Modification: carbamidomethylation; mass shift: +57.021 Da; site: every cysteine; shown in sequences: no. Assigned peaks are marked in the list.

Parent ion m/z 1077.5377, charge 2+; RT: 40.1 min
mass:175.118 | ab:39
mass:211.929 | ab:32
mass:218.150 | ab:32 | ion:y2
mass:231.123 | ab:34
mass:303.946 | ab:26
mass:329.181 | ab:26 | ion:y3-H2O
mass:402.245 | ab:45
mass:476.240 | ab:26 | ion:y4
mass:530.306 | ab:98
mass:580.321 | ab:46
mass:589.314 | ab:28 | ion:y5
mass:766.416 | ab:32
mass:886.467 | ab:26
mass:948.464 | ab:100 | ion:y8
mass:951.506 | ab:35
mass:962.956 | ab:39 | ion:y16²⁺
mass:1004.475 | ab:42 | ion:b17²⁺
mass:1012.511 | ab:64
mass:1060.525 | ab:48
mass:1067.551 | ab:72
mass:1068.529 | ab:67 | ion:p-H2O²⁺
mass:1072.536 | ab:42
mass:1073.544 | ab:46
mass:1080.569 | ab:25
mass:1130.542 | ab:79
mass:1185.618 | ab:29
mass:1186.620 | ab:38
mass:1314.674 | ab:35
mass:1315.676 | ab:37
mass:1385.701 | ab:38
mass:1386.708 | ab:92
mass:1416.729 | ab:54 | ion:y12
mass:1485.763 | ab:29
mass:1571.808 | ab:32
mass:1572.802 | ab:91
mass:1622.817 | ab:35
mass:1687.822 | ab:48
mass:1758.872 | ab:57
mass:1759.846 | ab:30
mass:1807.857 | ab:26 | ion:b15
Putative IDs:
* TKYETDAIQRTEELEEAK [90%]
Mods: none | Theoretical neutral mass: 2153.0488 Da | Precursor mass error: +5.6 ppm | Explained intensity: 24% | Bond coverage: 8 of 17 | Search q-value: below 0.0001 | Order not shown by the fragments: T1-K2, Y3-D6, A7-R10, T11-E13
Probably co-isolated: KKHADSVAELGEQIDNLQR (2+, m/z 1076.06): 175.118: y1; 530.306: y4; 580.321: b5; 766.416: b7; 886.467: y7; 1072.536: y9; 1185.618: y10; 1385.701: y12

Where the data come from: organism=Mus musculus. Protein digestion was performed with trypsin. Fragmentation: HCD; instrument: Q Exactive HF.